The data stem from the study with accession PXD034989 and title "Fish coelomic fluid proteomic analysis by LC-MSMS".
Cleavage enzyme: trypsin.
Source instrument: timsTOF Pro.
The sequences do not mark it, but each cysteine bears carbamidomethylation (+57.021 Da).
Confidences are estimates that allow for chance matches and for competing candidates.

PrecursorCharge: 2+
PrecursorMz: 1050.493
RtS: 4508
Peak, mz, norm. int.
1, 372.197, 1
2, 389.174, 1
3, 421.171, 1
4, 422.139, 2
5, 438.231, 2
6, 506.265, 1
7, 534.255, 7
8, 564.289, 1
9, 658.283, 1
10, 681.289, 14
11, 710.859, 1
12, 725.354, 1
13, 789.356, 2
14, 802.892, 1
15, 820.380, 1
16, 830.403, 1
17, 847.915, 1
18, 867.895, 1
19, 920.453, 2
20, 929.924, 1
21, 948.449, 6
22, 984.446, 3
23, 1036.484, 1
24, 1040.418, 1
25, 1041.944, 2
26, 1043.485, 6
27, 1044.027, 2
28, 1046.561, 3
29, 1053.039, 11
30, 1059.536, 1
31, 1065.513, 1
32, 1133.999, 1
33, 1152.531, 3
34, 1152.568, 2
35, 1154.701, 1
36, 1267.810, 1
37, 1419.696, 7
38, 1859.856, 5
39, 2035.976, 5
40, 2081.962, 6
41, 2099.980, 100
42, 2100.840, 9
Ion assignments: 438.231 y3; 789.356 y6; 1065.513 y8; 1152.531 y9; 1419.696 y12; 929.924 y15(2+); 534.255 b4; 681.289 b5; 948.449 b8; 920.453 a8; 2099.980 p
Likeliest peptide: IQEYM(ox)PGISYIM(ox)GFYQK
Reliability: 90%
PTMs: oxidation on M5 and oxidation on M12
Elemental formula: C97H142N20O28S2
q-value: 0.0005